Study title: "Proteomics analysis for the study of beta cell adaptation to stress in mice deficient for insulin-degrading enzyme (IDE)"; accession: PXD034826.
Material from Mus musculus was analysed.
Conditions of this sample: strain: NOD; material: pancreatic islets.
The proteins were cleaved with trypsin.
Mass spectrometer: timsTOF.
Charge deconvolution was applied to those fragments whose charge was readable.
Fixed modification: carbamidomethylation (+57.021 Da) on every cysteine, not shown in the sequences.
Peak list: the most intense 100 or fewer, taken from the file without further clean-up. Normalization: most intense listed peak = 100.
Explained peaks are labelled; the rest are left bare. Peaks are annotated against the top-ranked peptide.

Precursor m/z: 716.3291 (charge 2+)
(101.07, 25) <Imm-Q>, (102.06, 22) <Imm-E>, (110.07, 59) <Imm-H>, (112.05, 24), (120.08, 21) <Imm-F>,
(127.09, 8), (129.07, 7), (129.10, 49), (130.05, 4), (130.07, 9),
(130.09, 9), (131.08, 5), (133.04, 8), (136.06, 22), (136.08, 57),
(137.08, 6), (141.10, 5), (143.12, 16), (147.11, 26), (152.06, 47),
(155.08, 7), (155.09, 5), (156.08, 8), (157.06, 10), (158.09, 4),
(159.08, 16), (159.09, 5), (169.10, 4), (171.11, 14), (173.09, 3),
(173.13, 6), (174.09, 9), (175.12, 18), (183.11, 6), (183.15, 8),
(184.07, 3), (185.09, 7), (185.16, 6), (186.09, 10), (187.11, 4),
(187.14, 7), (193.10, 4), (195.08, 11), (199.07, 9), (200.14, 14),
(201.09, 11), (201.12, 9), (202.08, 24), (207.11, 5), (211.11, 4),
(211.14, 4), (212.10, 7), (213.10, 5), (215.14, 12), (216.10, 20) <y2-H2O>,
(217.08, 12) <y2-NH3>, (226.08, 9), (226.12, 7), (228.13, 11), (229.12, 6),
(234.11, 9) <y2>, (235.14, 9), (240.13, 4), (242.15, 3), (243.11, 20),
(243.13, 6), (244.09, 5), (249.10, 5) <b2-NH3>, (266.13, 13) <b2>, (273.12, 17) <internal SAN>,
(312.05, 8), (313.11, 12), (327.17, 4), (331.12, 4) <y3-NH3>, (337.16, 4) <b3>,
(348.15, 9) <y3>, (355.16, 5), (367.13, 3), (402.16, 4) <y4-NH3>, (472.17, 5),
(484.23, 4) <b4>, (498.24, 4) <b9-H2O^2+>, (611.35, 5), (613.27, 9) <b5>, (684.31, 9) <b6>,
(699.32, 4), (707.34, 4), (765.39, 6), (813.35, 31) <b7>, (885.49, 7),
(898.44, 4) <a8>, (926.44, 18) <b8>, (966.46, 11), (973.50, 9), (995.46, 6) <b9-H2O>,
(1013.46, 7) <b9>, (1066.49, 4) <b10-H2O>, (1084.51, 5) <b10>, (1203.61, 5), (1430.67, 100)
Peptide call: HQAFEAELSANQS (confident)
Precursor error: +0.7 ppm | Taxon: Mus musculus | Observed mass: 1430.644 Da | Specificity: one end was not made by the enzyme